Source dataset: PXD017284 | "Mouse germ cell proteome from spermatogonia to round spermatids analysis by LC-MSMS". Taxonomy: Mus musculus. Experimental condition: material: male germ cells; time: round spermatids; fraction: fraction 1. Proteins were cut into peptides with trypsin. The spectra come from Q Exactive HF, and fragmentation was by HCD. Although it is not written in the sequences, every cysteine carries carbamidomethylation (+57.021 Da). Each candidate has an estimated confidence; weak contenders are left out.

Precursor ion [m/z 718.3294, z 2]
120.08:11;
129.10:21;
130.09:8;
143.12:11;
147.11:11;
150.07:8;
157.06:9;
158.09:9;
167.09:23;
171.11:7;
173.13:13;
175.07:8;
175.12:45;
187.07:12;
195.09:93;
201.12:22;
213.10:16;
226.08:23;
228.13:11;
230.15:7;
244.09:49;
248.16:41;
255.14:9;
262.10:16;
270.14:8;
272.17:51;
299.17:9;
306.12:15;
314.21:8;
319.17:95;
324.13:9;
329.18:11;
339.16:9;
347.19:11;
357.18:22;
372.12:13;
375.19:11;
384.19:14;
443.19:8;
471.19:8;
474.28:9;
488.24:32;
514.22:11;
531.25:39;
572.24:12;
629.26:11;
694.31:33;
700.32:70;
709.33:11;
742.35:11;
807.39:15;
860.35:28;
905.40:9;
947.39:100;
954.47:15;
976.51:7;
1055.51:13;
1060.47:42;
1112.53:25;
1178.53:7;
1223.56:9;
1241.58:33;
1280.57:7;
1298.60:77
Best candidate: HGQ(deam)GTFIYPDGSR - secure
Formula: C63H90N18O21
Calculated mass: 1434.6528 Da
Precursor error: -5.9 ppm
Explained intensity: 48%
Bond coverage: 10 of 12
Source protein: Radial spoke head 1 homolog (Rsph1, Q8VIG3)
Protein's organism: Mus musculus
Fragment ions: {"y1": 175.12, "y3": 319.17, "y5": 531.25, "y6": 694.31, "y7": 807.39, "y8": 954.47, "y9": 1055.51, "y10": 1112.53, "y11": 1241.58, "y12": 1298.60, "b2": 195.09, "b3": 324.13, "b6": 629.26, "b7": 742.35, "b8": 905.40, "y1-NH3": 158.09, "y5-NH3": 514.22, "y11-H2O": 1223.56, "b3-H2O": 306.12, "a2": 167.09, "prec-H2O++": 709.33, "int GQ(deam)": 187.07, "int GQ(deam)G": 244.09, "F immonium": 120.08}